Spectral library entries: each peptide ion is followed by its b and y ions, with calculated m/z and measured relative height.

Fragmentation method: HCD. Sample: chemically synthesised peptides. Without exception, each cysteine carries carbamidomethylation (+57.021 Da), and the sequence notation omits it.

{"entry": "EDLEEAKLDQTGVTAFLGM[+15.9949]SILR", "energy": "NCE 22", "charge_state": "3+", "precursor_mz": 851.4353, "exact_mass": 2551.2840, "ms2": [[692.376,100,"y6+"],[805.460,46,"y7+"],[874.423,46,"b16++"],[952.528,46,"y8+"],[1124.613,31,"y10+"],[714.846,23,"b13++"],[765.370,23,"b14++"],[800.889,23,"b15++"],[930.965,23,"b17++"],[1023.566,23,"y9+"],[175.119,15,"y1+"],[288.203,15,"y2+"],[635.354,15,"y5+"],[665.312,15,"b12++"],[562.810,8,"y10++"]]}

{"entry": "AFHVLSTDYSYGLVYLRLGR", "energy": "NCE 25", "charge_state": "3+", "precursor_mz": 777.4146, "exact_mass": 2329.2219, "ms2": [[938.502,100,"y16++"],[881.960,62,"y15++"],[356.172,58,"b3+"],[988.036,48,"y17++"],[455.240,38,"b4+"],[568.324,18,"b5+"],[730.406,17,"y12++"],[838.444,14,"y14++"],[787.920,8,"y13++"],[1056.565,7,"y18++"],[175.119,4,"y1+"],[655.356,4,"b6+"],[219.113,3,"b2+"],[648.875,3,"y11++"],[871.431,3,"b8+"],[389.240,1,"y6++"]]}

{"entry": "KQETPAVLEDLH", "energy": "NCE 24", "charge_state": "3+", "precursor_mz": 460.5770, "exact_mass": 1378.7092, "ms2": [[655.341,100,"b6+"],[626.314,87,"y5+"],[513.230,60,"y4+"],[754.409,51,"b7+"],[313.661,36,"y5++"],[156.077,29,"y1+"],[487.251,26,"b4+"],[725.383,20,"y6+"],[269.161,16,"y2+"],[384.188,15,"y3+"],[292.656,13,"b5++"],[328.174,9,"b6++"],[363.195,9,"y6++"],[377.708,8,"b7++"],[447.240,5,"y8++"],[796.420,3,"y7+"],[244.129,2,"b4++"],[386.203,2,"b3+"],[434.250,2,"b8++"],[867.493,2,"b8+"]]}

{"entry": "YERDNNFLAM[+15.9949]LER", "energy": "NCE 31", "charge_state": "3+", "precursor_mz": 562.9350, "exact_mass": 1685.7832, "ms2": [[635.318,100,"y5+"],[792.327,66,"b6+"],[748.402,42,"y6+"],[939.396,38,"b7+"],[564.281,27,"y4+"],[417.246,18,"y3+"],[396.667,11,"b6++"],[175.119,10,"y1+"],[470.201,10,"b7++"],[678.284,9,"b5+"],[304.162,6,"y2+"],[1052.480,6,"b8+"],[318.163,5,"y5++"],[895.471,4,"y7+"],[282.644,2,"y4++"],[293.113,2,"b2+"],[449.214,2,"b3+"],[697.846,2,"y11++"],[1123.517,2,"b9+"],[762.367,1,"y12++"]]}